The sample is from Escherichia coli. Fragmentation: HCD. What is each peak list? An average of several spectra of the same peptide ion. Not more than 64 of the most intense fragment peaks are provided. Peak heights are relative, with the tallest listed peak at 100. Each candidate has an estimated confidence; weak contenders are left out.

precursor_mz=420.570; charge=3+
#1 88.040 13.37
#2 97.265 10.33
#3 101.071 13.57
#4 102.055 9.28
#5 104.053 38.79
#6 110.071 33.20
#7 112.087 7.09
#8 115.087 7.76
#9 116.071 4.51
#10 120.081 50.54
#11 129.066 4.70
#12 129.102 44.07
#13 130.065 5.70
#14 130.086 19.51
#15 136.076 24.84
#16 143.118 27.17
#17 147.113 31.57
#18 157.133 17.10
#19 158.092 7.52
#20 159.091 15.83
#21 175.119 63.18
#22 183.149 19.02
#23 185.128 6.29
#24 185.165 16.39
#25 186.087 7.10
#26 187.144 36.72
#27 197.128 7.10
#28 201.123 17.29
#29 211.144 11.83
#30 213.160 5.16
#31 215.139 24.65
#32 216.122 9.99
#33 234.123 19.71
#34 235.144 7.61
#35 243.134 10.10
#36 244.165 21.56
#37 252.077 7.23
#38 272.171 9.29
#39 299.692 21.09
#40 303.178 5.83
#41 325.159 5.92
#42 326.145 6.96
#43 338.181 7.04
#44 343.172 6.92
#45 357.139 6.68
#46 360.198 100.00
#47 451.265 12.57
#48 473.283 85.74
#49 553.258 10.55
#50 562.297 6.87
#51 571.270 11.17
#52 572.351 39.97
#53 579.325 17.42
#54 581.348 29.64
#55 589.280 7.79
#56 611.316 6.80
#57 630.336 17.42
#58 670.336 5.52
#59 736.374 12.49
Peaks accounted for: 175.12 y1 +R; 303.18 y2 +Q; 360.20 y3 +G; 473.28 y4 +I; 572.35 y5 +V; 215.14 b2 +TL; 589.28 b6; 158.09 y1-17; 343.17 y3-17; 197.13 b2-18; 571.27 b6-18; 670.34 b7-18; 187.14 a2; 101.07 Q immonium; 102.06 E immonium; 112.09 R-17 immonium
Likeliest peptide: TLESSAVVIGQR (confidence 0.99)
Elemental formula: C53H94N16O19 | Calculated monoisotopic mass: 1258.6881 Da | Explained intensity: 39% | From protein: Putative lipopolysaccharide biosynthesis O-acetyl transferase WbbJ (wbbJ, P37750) | Position in protein: 127-138 | Taxon: Escherichia coli